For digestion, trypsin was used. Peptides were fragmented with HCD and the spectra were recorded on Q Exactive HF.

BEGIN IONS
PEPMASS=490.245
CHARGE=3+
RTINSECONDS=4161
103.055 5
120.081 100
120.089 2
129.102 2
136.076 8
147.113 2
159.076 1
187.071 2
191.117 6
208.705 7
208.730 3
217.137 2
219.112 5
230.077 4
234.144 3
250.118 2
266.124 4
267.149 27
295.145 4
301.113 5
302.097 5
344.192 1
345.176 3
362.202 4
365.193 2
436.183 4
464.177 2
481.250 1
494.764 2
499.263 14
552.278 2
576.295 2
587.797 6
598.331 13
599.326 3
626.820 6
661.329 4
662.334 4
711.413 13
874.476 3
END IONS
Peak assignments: imm(F) 120.081; y1-H2O+ 129.102; imm(Y) 136.076; y1+ 147.113; int AD-CO 159.076; int AD 187.071; int FA-CO 191.117; int FA 219.112; int DN 230.077; y2+ 234.144; int HQ 266.124; a2+ 267.149; b2+ 295.145; int ADN 301.113; y3-H2O+ 344.192; y3-NH3+ 345.176; y3+ 362.202; int VHQ 365.193; int ADNY 464.177; y4-H2O+ 481.250; y8++ 494.764; y4+ 499.263; y9++ 552.278; y10++ 587.797; y5+ 598.331; y11++ 661.329; y6+ 711.413; y7+ 874.476
Best match: FFADNYLVHQSK [almost certain]
PTMs: none; Molecular formula: C69H97N17O19; Intensity explained: 85%; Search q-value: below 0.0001; Measured neutral mass: 1467.713 Da; Order not shown by the fragments: none